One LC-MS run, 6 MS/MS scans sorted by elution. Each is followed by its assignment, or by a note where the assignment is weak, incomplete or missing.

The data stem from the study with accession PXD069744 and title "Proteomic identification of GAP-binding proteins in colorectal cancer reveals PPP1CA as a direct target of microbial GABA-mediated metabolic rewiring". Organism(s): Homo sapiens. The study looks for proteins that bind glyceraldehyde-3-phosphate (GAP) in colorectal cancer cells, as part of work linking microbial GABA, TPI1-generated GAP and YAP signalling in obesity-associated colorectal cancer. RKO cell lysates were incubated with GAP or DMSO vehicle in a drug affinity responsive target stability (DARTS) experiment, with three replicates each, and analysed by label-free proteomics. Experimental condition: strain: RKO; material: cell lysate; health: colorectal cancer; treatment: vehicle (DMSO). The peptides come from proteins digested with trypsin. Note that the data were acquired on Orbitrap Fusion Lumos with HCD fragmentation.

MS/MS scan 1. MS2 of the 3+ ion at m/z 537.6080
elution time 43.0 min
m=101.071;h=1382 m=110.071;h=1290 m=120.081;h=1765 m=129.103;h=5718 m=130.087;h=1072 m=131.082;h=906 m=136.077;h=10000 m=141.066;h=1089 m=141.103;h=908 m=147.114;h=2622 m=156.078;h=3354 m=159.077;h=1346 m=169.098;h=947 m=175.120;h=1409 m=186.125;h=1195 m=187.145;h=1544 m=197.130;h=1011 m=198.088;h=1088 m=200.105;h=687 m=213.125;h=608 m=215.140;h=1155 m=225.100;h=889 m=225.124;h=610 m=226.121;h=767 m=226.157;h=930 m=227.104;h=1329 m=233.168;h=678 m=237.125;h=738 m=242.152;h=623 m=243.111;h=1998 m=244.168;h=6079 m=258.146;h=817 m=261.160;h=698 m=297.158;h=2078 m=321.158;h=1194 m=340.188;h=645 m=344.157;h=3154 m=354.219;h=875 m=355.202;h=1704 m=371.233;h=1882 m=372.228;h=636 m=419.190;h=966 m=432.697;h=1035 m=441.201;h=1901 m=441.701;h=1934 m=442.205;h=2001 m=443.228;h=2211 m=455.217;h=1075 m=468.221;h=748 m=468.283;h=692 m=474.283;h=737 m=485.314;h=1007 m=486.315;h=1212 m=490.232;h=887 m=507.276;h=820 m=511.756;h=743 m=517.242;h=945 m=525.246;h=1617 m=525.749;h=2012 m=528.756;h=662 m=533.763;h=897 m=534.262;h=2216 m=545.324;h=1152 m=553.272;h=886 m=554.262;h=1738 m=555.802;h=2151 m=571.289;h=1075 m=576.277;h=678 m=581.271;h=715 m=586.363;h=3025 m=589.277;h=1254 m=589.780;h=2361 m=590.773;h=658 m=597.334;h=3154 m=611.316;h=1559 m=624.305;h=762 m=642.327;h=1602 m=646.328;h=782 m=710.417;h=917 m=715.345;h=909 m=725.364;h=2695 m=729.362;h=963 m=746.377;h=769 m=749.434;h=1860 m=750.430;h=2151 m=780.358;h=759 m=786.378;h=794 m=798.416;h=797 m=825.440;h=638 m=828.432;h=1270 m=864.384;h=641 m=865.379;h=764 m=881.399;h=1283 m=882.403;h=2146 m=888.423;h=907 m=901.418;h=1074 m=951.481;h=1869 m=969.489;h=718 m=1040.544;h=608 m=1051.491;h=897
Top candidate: KIEPELDGSAQVTSH - 0.99
Peak assignments:
* 101.071 = imm Q
* 110.071 = imm H
* 156.078 = y1
* 225.100 = y2-H2O
* 243.111 = y2
* 340.188 = int IEP
* 344.157 = y3
* 371.233 = b3
* 442.205 = y9-H2O²⁺
* 443.228 = y4
* 455.217 = int PELD
* 468.283 = b4
* 511.756 = b10-H2O²⁺
* 553.272 = y5-H2O
* 554.262 = y5-NH3
* 571.289 = y5
* 576.277 = b11-NH3²⁺
* 597.334 = b5
* 624.305 = y6-H2O
* 642.327 = y6
* 710.417 = b6
* 729.362 = y7
* 786.378 = y8
* 825.440 = b7
* 901.418 = y9
* 951.481 = b9-H2O
* 969.489 = b9
* 1040.544 = b10

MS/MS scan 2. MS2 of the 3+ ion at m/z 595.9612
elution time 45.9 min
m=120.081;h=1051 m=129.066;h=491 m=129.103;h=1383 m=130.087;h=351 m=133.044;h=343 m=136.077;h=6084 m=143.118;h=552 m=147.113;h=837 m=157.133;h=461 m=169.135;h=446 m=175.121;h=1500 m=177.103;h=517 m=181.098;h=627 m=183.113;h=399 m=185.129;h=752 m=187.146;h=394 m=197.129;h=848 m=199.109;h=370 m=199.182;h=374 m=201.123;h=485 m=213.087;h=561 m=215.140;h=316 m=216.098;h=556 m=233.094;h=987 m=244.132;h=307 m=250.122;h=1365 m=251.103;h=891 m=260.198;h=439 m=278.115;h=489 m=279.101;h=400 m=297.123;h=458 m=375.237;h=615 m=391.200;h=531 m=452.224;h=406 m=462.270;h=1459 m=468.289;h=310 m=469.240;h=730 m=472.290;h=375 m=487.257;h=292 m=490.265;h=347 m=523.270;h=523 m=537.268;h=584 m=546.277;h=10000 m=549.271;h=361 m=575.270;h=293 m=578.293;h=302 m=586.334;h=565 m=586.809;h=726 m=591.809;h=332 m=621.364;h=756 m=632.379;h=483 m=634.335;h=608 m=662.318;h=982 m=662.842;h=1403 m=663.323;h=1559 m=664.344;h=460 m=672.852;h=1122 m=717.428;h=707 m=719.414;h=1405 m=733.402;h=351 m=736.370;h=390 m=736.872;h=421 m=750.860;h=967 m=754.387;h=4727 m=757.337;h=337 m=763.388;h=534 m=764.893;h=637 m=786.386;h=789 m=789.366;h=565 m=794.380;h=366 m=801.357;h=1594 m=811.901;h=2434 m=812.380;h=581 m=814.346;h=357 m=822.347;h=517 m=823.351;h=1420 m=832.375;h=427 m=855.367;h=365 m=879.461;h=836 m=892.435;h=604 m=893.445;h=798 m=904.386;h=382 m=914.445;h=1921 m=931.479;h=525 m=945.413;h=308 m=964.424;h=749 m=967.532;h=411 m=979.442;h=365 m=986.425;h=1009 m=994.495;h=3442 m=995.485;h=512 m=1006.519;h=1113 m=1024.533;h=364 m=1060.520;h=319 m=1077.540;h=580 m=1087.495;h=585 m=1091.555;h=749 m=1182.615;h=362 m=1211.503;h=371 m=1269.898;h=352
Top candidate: YDYQRQ[+0.9840]PDSGISSIR - 0.55 / YDYQ[+0.9840]RQPDSGISSIR - 0.30
Too few site-determining ions to place the modification firmly.
Peak assignments for the first candidate:
* 136.077 = imm Y
* 175.121 = y1
* 251.103 = a2
* 279.101 = b2
* 375.237 = y3
* 462.270 = y4
* 632.379 = y6
* 664.344 = y12-NH3²⁺
* 672.852 = y12²⁺
* 719.414 = y7
* 754.387 = y13²⁺
* 811.901 = y14²⁺
* 855.367 = b6
* 914.445 = y9-NH3
* 931.479 = y9
* 1060.520 = y10
* 1211.503 = b10

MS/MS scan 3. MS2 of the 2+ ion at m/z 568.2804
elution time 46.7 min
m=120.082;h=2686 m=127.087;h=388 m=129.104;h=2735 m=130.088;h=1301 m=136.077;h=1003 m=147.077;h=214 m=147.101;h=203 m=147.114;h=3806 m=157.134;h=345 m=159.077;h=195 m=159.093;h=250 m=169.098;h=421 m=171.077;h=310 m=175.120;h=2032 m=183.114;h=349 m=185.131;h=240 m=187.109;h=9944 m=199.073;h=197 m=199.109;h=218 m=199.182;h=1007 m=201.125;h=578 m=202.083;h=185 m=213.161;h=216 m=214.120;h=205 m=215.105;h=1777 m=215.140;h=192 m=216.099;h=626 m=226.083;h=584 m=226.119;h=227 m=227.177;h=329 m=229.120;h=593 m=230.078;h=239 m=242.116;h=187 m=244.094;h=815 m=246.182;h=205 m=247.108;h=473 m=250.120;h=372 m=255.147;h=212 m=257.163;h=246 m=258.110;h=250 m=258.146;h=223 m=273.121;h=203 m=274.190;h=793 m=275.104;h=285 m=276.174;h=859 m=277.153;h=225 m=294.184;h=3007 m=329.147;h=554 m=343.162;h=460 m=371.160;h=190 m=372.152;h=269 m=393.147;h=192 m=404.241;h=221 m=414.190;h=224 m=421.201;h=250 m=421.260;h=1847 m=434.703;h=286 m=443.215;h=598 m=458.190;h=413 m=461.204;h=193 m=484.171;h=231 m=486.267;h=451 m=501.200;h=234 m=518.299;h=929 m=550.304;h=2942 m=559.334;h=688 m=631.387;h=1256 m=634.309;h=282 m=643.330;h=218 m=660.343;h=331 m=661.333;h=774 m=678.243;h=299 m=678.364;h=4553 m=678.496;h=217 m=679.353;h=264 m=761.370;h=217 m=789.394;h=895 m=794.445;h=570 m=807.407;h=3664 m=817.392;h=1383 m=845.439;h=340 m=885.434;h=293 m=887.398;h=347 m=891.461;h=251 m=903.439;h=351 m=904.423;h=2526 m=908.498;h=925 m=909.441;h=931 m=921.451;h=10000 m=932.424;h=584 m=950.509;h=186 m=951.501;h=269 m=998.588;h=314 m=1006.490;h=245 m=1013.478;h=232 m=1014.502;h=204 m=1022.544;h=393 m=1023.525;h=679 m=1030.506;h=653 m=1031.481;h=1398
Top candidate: DVNQ[+0.9840]QEFVR - 0.99
Peak assignments:
* 120.082 = imm F
* 175.120 = y1
* 187.109 = a2
* 214.120 = int VN
* 215.105 = b2
* 216.099 = int NQ[+0.9840]-CO
* 244.094 = int NQ[+0.9840]
* 257.163 = y2-NH3
* 258.110 = int Q[+0.9840]Q
* 274.190 = y2
* 329.147 = b3
* 343.162 = int VNQ[+0.9840]
* 372.152 = int NQ[+0.9840]Q
* 421.260 = y3
* 458.190 = b4
* 501.200 = int NQ[+0.9840]QE
* 550.304 = y4
* 661.333 = y5-NH3
* 678.364 = y5
* 789.394 = y6-H2O
* 807.407 = y6
* 903.439 = y7-H2O
* 904.423 = y7-NH3
* 921.451 = y7

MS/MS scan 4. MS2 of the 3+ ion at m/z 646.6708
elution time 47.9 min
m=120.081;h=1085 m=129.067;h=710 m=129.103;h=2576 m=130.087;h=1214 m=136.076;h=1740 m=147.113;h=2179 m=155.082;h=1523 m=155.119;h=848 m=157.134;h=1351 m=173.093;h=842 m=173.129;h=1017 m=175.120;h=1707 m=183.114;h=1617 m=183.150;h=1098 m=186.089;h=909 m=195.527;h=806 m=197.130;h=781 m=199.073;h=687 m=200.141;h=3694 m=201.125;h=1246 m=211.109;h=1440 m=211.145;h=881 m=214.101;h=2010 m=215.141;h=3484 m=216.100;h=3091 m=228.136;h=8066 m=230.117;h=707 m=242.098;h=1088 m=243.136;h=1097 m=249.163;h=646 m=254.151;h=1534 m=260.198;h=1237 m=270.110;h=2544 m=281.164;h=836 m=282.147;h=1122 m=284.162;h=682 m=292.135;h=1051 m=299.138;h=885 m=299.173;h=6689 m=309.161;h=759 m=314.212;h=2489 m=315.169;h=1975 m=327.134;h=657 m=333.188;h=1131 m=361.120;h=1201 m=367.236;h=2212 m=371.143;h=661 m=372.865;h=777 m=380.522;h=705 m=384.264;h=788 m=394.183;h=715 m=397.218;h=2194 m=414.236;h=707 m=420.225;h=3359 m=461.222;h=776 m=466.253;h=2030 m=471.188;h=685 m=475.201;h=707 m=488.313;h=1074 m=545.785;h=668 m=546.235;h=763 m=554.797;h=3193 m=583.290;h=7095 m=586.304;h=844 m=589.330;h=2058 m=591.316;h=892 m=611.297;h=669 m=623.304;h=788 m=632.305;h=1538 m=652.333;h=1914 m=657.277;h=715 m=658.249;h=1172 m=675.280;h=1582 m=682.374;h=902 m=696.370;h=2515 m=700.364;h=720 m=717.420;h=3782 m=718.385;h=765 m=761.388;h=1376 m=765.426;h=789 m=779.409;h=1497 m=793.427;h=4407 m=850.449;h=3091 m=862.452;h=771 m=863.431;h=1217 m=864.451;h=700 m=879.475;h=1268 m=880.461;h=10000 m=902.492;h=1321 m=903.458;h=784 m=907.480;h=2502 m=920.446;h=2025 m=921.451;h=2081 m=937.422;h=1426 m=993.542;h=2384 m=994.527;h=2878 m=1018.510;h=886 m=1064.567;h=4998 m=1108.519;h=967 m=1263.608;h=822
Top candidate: KSQ[+0.9840]VFSTAADGQTQVEIK - 0.85
Peak assignments:
* 120.081 = imm F
* 129.103 = y1-H2O
* 130.087 = y1-NH3
* 147.113 = y1
* 173.093 = b3²⁺
* 260.198 = y2
* 414.236 = y7-H2O²⁺
* 488.313 = y4
* 591.316 = b5
* 611.297 = b12²⁺
* 717.420 = y6
* 761.388 = b7-H2O
* 779.409 = b7
* 850.449 = b8
* 902.492 = y8
* 903.458 = b9-H2O
* 921.451 = b9

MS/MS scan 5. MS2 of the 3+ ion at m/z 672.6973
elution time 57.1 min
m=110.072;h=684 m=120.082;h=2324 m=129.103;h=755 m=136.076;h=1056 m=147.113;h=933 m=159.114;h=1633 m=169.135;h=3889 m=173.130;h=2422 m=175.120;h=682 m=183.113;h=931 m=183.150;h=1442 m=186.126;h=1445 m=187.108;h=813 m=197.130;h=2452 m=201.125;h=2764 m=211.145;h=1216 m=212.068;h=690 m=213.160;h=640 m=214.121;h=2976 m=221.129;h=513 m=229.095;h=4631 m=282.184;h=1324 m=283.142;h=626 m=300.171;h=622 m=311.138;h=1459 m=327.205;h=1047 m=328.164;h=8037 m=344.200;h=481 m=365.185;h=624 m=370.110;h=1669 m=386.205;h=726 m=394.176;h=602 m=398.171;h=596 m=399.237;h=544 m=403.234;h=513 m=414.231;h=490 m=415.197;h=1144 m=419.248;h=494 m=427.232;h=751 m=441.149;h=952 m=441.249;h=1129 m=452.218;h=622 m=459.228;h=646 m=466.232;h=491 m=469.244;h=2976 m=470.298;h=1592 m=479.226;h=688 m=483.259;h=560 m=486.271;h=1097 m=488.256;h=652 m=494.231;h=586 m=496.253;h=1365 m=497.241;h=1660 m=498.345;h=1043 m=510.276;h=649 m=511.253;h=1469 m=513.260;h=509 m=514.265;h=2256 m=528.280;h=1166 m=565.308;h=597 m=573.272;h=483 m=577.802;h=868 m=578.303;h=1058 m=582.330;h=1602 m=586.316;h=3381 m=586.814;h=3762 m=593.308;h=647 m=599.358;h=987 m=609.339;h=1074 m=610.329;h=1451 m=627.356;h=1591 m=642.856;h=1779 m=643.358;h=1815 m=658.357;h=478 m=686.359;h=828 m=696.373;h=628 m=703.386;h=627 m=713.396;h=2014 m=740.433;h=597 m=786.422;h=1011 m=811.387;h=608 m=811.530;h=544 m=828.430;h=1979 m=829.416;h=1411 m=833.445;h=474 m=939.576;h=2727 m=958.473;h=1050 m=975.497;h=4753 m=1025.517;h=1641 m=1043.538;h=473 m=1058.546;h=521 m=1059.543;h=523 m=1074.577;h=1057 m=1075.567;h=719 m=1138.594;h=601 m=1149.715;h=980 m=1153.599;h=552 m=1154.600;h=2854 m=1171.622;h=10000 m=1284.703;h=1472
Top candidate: unidentified

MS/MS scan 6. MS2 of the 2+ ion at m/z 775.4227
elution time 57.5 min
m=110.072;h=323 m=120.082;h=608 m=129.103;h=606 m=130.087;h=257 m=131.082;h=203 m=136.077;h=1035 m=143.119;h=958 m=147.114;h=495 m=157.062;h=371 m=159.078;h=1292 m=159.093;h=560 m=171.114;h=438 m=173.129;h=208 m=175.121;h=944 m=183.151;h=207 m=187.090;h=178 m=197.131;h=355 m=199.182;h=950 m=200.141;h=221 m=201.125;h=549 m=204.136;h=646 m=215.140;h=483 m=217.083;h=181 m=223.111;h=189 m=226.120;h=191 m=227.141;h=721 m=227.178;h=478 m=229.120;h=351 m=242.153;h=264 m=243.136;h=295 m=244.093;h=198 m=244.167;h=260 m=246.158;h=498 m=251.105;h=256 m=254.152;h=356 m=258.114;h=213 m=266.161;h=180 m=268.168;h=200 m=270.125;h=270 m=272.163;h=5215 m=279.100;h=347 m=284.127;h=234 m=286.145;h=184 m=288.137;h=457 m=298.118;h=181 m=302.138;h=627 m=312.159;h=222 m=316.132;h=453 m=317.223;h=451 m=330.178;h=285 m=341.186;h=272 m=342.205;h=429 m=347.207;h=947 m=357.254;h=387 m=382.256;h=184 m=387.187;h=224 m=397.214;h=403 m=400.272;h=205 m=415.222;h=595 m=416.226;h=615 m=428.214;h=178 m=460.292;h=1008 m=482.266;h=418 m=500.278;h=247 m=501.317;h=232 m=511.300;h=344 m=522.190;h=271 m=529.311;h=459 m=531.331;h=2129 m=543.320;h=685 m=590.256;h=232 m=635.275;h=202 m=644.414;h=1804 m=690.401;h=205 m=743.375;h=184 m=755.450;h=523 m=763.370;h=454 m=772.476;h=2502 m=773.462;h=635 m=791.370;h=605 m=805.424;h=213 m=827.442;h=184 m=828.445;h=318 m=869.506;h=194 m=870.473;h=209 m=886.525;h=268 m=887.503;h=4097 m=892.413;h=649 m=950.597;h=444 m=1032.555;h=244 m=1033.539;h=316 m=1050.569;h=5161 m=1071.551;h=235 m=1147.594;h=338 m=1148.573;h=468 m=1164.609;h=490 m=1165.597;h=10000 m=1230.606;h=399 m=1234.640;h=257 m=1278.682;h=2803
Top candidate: TGLIDYN[+0.9840]QLALTAR - 0.85 / TGLIDYNQ[+0.9840]LALTAR - 0.15
Too few site-determining ions to place the modification firmly.
Peak assignments for the first candidate:
* 131.082 = a2
* 136.077 = imm Y
* 143.119 = int GL-CO
* 159.078 = b2
* 171.114 = int GL
* 175.121 = y1
* 197.131 = int LT-H2O
* 199.182 = int LI-CO
* 201.125 = int ID-CO
* 215.140 = int LT
* 227.178 = int LI
* 229.120 = int ID
* 242.153 = int QL
* 244.167 = a3
* 246.158 = y2
* 251.105 = int DY-CO
* 254.152 = b3-H2O
* 272.163 = b3
* 279.100 = int DY
* 330.178 = y3-NH3
* 342.205 = int LID
* 347.207 = y3
* 460.292 = y4
* 482.266 = b5-H2O
* 500.278 = b5
* 522.190 = int DYN[+0.9840]Q
* 531.331 = y5
* 644.414 = y6
* 755.450 = y7-NH3
* 772.476 = y7
* 870.473 = y8-NH3
* 887.503 = y8
* 1032.555 = y9-H2O
* 1033.539 = y9-NH3
* 1050.569 = y9
* 1147.594 = y10-H2O
* 1148.573 = y10-NH3
* 1165.597 = y10
* 1278.682 = y11